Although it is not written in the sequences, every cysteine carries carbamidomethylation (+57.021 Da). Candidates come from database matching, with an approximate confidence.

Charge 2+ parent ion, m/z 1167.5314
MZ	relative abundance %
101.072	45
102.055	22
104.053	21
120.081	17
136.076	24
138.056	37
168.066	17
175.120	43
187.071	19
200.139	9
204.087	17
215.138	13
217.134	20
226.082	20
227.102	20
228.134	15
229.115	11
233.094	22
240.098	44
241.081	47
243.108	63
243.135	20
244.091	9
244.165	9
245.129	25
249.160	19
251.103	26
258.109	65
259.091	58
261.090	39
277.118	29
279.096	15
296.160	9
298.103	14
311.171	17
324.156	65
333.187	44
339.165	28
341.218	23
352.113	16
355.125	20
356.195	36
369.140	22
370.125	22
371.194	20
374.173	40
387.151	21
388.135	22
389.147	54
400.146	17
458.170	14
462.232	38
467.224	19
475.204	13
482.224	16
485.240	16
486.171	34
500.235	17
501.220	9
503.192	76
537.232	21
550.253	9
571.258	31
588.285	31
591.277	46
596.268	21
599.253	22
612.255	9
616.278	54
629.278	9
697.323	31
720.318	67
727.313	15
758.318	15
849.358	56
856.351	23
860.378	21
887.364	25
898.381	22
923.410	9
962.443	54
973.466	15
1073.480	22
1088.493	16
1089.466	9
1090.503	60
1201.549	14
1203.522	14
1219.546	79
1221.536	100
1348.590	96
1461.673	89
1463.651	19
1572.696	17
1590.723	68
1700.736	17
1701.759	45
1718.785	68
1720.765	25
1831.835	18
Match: MQ(deam)QNIQELEEQLEEEESAR
Reliability: 90%
Modifications: deamidation on Q2 | Molecular formula: C94H152N26O41S | Calculated monoisotopic mass: 2333.0329 Da | Precursor mass error: +6.6 ppm | Bonds covered: 16 of 18 | Neutral mass: 2333.048 Da | Residues the ladder does not order: M1-Q2, S17-A18
Interpreted peaks: y(11) (1348.590); y(12) (1461.673); y(10) (1219.546); b(4) (503.192); y(14) (1718.785); y(13) (1590.723); y(6) (720.318); internal-Q(deam)Q (258.109); internal-QN (243.108); y(9) (1090.503); internal-EE (259.091); y(7) (849.358); b(3) (389.147); b(5) (616.278); y(8) (962.443); internal-EE-H2O (241.081); y(5) (591.277); imm. Q (101.072); y(14)-NH3 (1701.759); y(3) (333.187); y(1) (175.120); b(2) (261.090); y(4) (462.232); internal-QNI (356.195); b(4)-NH3 (486.171); a(5) (588.285); b(7)-NH3 (856.351); b(5)-NH3 (599.253); a(2) (233.094); internal-EEE (388.135); internal-EEQ-H2O (369.140); internal-EEE-H2O (370.125); imm. E (102.055); y(9)-NH3 (1073.480); imm. M (104.053); internal-EEQ (387.151); internal-IQE (371.194); internal-EL (243.135); y(13)-H2O (1572.696); internal-QELE (500.235); internal-Q(deam)QNI (485.240); internal-NI (228.134); b(6)-NH3 (727.313); y(16)++ (973.466); y(10)-H2O (1201.549); internal-EL-CO (215.138); internal-ELEE (501.220); internal-NI-CO (200.139)

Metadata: The biological material was derived from Homo sapiens. Conditions of this sample: material: kidney tissue; method: LC-MS/MS, Q Exactive HF. Proteins were proteolysed with trypsin. Note that fragmentation was by HCD.